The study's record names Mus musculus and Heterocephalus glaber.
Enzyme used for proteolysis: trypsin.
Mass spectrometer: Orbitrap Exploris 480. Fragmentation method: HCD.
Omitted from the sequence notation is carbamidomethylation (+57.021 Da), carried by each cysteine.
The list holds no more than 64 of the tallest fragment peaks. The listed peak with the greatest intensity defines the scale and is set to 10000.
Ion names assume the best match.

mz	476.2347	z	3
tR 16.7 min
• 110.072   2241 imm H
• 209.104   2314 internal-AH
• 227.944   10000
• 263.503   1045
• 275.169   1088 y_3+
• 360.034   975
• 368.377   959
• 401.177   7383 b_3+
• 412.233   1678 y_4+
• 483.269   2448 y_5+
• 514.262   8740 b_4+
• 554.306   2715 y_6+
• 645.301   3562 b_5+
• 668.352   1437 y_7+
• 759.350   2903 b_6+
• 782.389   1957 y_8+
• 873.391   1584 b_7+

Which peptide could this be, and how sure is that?
REDLMNNAAHAGK [very high]

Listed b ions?
b3, b4, b5, b6 and b7.

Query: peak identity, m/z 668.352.
You are looking at y_7+ at m/z 668.352, which corresponds to the last 7 residues (NAAHAGK), charge 1+.

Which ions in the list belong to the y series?
y3, y4, y5, y6, y7 and y8.